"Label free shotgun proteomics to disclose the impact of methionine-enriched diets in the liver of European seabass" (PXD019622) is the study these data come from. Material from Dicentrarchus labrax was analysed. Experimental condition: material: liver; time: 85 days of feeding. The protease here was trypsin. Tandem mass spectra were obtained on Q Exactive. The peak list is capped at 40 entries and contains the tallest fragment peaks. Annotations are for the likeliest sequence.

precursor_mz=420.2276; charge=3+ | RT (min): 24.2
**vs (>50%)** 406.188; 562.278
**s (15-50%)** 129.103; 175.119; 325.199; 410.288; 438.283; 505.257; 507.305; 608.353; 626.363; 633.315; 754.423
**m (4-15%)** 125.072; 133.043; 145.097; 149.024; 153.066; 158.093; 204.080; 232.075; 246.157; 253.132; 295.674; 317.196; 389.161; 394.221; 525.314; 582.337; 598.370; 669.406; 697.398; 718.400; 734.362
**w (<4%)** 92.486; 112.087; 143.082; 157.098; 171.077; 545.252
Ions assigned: y1 +R 175.119, y2 +A 246.157, y3 +C(cam) 406.188, y4 +V 505.257, y4^2+ 253.132, y5 +G 562.278, y6 +A 633.315, y7 +T 734.362, b3 +RPA 325.199, b4 +I 438.283, b5 +S 525.314, b6 +T 626.363, b7 +A 697.398, b8 +G 754.423, y1-17 158.093, y3-17 389.161, y5-17 545.252, b5-18 507.305, b6-18 608.353, a4 410.288, a6 598.370, a7 669.406, int GV-28 129.103, int GV 157.098, int C(cam)A-28 204.080, int C(cam)A 232.075, R-17 immonium 112.087, C(cam) immonium 133.043
Putative IDs:
  RPAISTAGVC(cam)AR [0.99]
Formula: C51H91N19O16S; Precursor error: -0.2 ppm; Share of listed intensity explained: 87%; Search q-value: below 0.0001; Precursor neutral mass: 1257.661 Da; Order taken from the database: R1-A3